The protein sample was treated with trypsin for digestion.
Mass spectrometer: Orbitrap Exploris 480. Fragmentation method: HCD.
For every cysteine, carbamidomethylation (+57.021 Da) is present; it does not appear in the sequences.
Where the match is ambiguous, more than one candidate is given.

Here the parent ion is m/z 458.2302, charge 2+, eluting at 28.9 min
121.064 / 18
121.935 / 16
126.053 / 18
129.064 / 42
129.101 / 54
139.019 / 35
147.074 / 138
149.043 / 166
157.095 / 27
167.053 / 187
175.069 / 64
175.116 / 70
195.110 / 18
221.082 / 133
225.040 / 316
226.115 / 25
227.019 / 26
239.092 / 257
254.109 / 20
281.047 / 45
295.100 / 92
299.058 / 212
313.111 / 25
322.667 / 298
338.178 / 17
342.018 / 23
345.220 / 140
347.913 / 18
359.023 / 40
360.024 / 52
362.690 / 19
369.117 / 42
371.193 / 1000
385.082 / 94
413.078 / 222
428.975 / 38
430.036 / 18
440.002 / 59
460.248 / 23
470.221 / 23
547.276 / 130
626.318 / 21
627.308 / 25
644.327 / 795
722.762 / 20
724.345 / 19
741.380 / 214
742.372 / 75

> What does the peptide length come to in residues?
Peptide length = 9 residues.

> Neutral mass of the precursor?
914.446 Da [(m/z − 1.00728) × 2].

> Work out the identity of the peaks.
147.074: a2; 175.069: b2; 175.116: y1; 195.110: internal PP; 254.109: b3-H2O; 322.667: y6²⁺; 345.220: y3; 371.193: y7²⁺; 460.248: y4; 470.221: internal PSDGI; 547.276: y5; 626.318: y6-H2O; 627.308: y6-NH3; 644.327: y6; 741.380: y7

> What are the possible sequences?
SSPPSDGIR
Posterior probability: 99%
Other candidates: none in contention

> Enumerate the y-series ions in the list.
y1, y3, y4, y5, y6 and y7.